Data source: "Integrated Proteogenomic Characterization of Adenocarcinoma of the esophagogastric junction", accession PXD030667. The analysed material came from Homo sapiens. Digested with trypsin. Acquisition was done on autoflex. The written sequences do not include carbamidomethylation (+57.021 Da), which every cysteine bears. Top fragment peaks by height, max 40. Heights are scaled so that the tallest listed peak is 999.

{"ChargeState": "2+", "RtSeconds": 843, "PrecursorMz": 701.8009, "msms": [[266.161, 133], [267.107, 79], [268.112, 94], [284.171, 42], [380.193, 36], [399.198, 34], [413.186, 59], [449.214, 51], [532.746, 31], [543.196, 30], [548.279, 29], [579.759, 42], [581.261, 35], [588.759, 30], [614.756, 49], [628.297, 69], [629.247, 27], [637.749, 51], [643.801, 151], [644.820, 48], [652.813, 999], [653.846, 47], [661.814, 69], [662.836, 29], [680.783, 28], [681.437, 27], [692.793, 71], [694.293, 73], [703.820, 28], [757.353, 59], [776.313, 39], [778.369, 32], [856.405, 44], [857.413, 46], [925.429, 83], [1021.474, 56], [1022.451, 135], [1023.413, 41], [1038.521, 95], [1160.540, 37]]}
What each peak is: y2 284.17, y3 399.20, y5 628.30, y6 757.35, y7 856.41, y8 1023.41, b2 267.11, b3 380.19, y2-H2O 266.16, y8-H3PO4 925.43, y9-H3PO4 1038.52, b4-H3PO4 449.21, b5-H3PO4 548.28, b7-H3PO4 778.37, b9-H3PO4 1021.47, b10-H3PO4++ 579.76, precursor-H3PO4++ 652.81, precursor-H2O++ 692.79, y7 iso1 857.41
ID: HEIS[+79.9663]VETQDHK, probability 99%
Molecular formula: C55H88N17O24P | Intensity explained: 65% | From protein: Protein GAPT (GAPT, Q8N292) | Residues: 71-81 | Residues the ladder does not order: H1-E2, T7-Q8, H10-K11